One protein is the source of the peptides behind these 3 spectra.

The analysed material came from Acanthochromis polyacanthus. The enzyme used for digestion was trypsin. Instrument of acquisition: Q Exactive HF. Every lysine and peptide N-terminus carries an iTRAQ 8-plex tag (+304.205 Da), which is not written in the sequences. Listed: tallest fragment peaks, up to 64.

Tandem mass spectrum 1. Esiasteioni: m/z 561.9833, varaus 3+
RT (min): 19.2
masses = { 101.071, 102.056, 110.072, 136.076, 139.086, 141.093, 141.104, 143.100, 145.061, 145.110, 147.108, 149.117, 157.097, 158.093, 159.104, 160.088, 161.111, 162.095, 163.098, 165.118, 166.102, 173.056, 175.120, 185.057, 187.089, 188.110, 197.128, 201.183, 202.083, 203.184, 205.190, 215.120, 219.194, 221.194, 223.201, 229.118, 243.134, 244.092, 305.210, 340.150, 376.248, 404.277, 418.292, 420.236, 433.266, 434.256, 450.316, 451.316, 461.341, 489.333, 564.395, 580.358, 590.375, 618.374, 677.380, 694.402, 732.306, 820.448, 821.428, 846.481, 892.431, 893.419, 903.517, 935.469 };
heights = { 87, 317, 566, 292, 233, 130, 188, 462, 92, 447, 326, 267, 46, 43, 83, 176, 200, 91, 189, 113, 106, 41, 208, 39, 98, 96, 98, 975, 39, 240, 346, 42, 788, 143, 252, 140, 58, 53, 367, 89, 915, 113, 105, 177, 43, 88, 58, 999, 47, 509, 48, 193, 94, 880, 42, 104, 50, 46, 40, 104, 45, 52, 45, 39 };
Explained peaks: 451.316 -> y1, 376.248 -> b1, 618.374 -> b3, 489.333 -> b2, 305.210 -> cleaved tag, 102.056 -> imm. E, 580.358 -> y2, 694.402 -> y3, 846.481 -> b5, 590.375 -> a3, 461.341 -> a2, 820.448 -> y5-H2O, 677.380 -> y3-NH3, 821.428 -> y5-NH3, 935.469 -> y6-H2O
Sequence: ALELDGSNEK, 99%

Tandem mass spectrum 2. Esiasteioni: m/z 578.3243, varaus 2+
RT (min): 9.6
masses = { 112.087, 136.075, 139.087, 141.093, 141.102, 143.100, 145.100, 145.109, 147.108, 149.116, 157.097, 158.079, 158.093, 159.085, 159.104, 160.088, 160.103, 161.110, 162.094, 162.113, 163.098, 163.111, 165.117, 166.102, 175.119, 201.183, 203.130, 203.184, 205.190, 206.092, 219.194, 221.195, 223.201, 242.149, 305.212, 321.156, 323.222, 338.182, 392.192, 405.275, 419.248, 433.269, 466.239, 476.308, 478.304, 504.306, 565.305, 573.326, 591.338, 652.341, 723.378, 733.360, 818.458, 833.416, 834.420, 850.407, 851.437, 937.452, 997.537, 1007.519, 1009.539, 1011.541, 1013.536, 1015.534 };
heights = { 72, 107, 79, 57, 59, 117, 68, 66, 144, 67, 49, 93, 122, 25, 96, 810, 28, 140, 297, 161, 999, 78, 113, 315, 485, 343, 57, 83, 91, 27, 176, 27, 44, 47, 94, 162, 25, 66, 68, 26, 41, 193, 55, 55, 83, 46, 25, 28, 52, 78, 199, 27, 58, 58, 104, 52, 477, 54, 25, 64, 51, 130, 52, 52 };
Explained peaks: 175.119 -> y1, 723.378 -> y6, 433.269 -> b1, 321.156 -> y2-NH3, 158.093 -> y1-NH3, 136.075 -> imm. Y, 305.212 -> cleaved tag, 652.341 -> y5, 112.087 -> imm. R-NH3, 338.182 -> y2, 818.458 -> b5, 476.308 -> a2, 466.239 -> y3, 591.338 -> b3, 504.306 -> b2, 573.326 -> b3-H2O, 405.275 -> a1, 565.305 -> y4
Sequence: QASVQYR, 99%

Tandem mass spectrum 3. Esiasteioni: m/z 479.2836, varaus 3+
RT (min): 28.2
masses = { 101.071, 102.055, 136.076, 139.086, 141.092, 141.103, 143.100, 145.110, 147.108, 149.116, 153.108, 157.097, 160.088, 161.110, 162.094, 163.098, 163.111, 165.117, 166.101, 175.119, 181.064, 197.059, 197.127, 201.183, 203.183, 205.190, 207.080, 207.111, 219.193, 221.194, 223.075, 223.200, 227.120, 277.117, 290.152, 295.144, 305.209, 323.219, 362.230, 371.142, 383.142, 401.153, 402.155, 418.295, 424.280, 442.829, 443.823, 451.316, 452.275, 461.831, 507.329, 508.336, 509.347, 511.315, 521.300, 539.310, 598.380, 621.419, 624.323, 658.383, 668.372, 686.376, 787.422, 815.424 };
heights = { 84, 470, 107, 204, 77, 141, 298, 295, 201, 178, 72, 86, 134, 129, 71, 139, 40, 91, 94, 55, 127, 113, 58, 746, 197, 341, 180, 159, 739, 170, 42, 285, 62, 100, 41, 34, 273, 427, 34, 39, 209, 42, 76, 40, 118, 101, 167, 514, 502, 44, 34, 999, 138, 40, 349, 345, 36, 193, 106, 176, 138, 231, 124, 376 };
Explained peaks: 508.336 -> y2, 451.316 -> y1, 452.275 -> b1, 102.055 -> imm. E, 815.424 -> b4, 521.300 -> b2-H2O, 539.310 -> b2, 305.209 -> cleaved tag, 686.376 -> b3, 621.419 -> y3, 658.383 -> a3, 668.372 -> b3-H2O, 787.422 -> a4, 424.280 -> a1, 511.315 -> a2
Sequence: FSFELGK, 99%

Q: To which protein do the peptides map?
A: peptidylprolyl isomerase (A0A3Q1F1Z6).

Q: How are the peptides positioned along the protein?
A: FSFELGK (75-81), QASVQYR (286-292), ALELDGSNEK (343-352).

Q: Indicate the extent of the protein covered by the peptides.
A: 5% of the sequence (24 out of 455 residues).